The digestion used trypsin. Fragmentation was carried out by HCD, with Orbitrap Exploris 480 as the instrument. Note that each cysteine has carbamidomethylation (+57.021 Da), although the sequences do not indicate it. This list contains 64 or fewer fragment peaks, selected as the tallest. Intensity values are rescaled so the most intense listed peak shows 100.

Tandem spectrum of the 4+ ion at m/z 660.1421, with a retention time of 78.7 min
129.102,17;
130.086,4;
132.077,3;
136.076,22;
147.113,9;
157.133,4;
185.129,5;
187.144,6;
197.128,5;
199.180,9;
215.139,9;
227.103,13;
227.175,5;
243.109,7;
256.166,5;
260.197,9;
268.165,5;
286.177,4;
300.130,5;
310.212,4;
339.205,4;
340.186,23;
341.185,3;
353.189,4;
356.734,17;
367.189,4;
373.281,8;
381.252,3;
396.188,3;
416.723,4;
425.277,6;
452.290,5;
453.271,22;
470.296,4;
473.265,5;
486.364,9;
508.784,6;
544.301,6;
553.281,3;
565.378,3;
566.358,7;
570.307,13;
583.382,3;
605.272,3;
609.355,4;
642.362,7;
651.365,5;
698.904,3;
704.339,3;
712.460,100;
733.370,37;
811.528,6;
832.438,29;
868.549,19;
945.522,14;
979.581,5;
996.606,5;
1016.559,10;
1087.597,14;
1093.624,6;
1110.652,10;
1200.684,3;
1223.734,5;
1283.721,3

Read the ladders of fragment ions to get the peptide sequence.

Taking the precursor at m/z 660.1421 with its charge of 4+, we get a neutral mass of 2636.539 Da.

From a start of water plus a proton (19.018), the y ions read from the C-terminal end:
y1 147.113: +128.095 = K
y2 260.197: +113.084 = L/I
y3 373.281: +113.084 = L/I
y4 486.364: +113.083 = L/I
y6 712.460: +226.096 = a gap that fits E + P (order open)
y7 811.528: +99.068 = V
y8 868.549: +57.021 = G
y9 996.606: +128.057 = Q
y10 1110.652: +114.046 = N
y11 1223.734: +113.082 = L/I
From the last y ion to the intact peptide (MH+): 1413.81 = a gap that this step does not resolve

b series (read from the N-terminus; start 1.007, a proton):
b(n) 570.307: +569.300 = a gap that this step does not resolve
b(n) 733.370: +163.063 = Y
b(n) 832.438: +99.068 = V
b(n) 945.522: +113.084 = L/I
b(n) 1016.559: +71.037 = A
b(n) 1087.597: +71.038 = A
b(n) 1200.684: +113.087 = L/I

Given the precursor mass, the b ion at 1200.684 and the y ion at 1223.734 break bonds that are 214.14 apart: a gap that fits L/I + T (order open)

What the steps support is [569.300 Da]YVLAAL[214.14 Da]LNQGV[226.096 Da]LLLK; they leave the rest open. L = Leu or Ile.

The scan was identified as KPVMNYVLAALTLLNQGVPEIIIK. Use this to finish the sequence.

569.300 = KPVMN (calculated 569.300)
214.14 = TL (calculated 214.132)
226.096 = PE (calculated 226.095)
The whole peptide comes to 2636.534 Da, against 2636.539 measured.

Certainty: high, 99%
Peak identities:
ion	m/z
y1-H2O	129.10
y1-NH3	130.09
Imm-Y	136.08
y1	147.11
int. LA-CO	157.13
int. LA	185.13
y3++	187.14
int. PV	197.13
int. LL-CO	199.18
int. LT	215.14
int. PE	227.10
int. LL	227.18
int. NQ	243.11
int. LAA	256.17
y2	260.20
int. ALT-H2O	268.17
int. ALT	286.18
int. NQG	300.13
int. PEI	340.19
y6++	356.73
b6++	367.19
y3	373.28
b7++	416.72
int. PEII	453.27
b8++	473.27
y4	486.36
b9++	508.78
b10++	544.30
b5-NH3	553.28
int. PEIII	566.36
b5	570.31
int. PVMNY	605.27
b12-H2O++	642.36
b12++	651.37
b13-H2O++	698.90
int. PVMNYV	704.34
y6	712.46
b6	733.37
y7	811.53
b7	832.44
y8	868.55
b8	945.52
y9-NH3	979.58
y9	996.61
b9	1016.56
b10	1087.60
y10-NH3	1093.62
y10	1110.65
b11	1200.68
y11	1223.73
b12-H2O	1283.72